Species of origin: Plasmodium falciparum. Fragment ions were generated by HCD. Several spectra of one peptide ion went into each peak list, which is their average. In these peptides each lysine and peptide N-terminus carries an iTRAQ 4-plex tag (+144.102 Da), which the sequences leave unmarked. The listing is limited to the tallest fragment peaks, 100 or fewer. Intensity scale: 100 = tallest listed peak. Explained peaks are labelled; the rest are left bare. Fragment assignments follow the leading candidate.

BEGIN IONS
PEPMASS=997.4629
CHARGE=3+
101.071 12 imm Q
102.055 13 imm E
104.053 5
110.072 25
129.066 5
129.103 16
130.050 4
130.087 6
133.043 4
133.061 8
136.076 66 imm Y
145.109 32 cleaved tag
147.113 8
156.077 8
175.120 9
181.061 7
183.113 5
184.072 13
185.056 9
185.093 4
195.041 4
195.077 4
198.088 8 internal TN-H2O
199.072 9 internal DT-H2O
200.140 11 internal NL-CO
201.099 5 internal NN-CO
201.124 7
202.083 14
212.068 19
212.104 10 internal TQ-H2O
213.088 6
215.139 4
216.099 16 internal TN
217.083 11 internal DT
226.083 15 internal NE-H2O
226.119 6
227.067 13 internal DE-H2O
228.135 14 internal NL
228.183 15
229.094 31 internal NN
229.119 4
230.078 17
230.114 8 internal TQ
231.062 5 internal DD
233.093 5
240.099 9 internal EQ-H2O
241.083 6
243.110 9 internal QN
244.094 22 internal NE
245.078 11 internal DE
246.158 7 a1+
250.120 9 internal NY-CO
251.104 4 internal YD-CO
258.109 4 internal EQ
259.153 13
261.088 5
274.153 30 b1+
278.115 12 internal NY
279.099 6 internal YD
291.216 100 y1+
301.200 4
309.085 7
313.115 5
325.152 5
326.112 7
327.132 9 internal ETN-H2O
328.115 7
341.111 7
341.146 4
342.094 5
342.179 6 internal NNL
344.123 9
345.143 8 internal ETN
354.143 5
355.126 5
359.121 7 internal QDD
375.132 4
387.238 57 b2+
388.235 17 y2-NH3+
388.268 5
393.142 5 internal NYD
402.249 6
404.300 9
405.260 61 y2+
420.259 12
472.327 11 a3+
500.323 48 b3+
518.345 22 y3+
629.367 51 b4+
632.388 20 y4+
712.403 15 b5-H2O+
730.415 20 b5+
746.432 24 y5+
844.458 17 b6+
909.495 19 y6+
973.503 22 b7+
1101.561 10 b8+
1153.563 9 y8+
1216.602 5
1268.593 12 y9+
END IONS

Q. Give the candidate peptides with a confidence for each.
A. EIIETNEQNYDTQDDEYNNLNK [confident, 99%]